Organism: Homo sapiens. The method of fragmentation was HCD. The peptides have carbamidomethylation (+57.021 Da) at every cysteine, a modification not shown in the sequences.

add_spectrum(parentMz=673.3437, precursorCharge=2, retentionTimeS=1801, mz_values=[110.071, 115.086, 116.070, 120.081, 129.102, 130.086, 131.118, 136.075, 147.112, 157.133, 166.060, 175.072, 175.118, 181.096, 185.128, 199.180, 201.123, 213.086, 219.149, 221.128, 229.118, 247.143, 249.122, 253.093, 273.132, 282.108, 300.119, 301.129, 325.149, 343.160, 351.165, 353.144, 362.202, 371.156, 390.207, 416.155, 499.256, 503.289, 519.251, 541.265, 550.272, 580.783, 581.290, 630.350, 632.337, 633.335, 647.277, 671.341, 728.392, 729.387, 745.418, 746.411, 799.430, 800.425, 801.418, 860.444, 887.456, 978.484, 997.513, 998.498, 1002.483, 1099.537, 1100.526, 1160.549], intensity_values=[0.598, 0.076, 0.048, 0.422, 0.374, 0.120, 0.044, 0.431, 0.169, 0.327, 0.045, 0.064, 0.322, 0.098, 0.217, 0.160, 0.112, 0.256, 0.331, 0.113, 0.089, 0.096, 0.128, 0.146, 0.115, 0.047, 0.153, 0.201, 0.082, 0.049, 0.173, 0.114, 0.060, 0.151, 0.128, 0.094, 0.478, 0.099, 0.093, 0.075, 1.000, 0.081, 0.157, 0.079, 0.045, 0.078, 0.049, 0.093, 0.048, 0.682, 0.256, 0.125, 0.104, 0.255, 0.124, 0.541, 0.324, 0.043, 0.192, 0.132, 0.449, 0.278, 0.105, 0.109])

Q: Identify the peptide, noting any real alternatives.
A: VFPN(+0.98)SAPLEGGTR [0.90]

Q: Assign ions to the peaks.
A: {"120.081": "immonium F", "175.118": "y1+", "219.149": "a2+", "247.143": "b2+", "282.108": "internal-PN(+0.98)S-H2O", "300.119": "internal-PN(+0.98)S", "371.156": "internal-PN(+0.98)SA", "390.207": "y4+", "519.251": "y5+", "541.265": "y11-H2O++", "550.272": "y11++", "581.290": "internal-PN(+0.98)SAPL", "632.337": "y6+", "729.387": "y7+", "800.425": "y8+", "887.456": "y9+", "1002.483": "y10+", "1099.537": "y11+"}

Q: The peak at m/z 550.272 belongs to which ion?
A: For m/z 550.272, the assignment is y11++: the last 11 residues (PNSAPLEGGTR), charge 2+.

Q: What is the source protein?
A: Hepatocyte growth factor receptor (MET, P08581), residues 568 to 580.